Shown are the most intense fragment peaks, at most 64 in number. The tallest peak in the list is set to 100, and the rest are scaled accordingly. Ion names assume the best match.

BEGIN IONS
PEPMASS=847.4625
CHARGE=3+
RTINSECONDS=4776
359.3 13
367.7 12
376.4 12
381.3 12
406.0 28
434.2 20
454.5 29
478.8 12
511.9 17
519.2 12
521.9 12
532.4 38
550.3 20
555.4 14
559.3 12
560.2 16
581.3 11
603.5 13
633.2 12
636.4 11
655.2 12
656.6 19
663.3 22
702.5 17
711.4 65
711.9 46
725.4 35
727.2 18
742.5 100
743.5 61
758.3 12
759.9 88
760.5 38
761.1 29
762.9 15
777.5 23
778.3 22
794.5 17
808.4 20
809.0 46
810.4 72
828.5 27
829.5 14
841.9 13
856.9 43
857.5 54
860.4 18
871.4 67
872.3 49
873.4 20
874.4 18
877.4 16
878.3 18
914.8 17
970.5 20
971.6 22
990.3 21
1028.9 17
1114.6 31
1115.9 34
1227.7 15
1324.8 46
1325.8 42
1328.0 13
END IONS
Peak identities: 532.4 y4, 742.5 y6, 871.4 y7, 970.5 y8, 1114.6 y10, 1227.7 y11, 1324.8 y12, 663.3 y12++, 711.4 y13++, 759.9 y14++, 808.4 y15++, 857.5 y16++, 359.3 b4, 555.4 b6, 828.5 b9, 560.2 b12++, 810.4 b9-H2O, 743.5 y6 M+1, 829.5 b9 M+1, 1325.8 y12 M+1
Peptide matches: {"SSPSPVTATPPPPPLGSVEPLPLFR": 0.99}
Monoisotopic mass: 2539.3686 Da
Matched intensity: 47%
Species: Arabidopsis thaliana
Observed mass: 2539.366 Da
Specificity: one end was not made by the enzyme

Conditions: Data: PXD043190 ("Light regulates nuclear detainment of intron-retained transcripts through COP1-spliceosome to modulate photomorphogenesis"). The sample under study is from Arabidopsis thaliana. Immunoprecipitation of tagged DCS proteins, on-bead Lys-C/trypsin digestion, StageTip cleanup; Easy-nLC 1200 with a 35 cm C18 column, 75 min gradient; Orbitrap Eclipse DDA with HCD fragmentation and ion-trap MS2. Experimental condition: genotype: DCS6 overexpression (YFP tag); treatment: immunoprecipitation bait DCS6 (YFP tag). Digestion of the proteins employed trypsin. Frag. method: HCD. The fragment scans are low resolution (about ±0.5 m/z).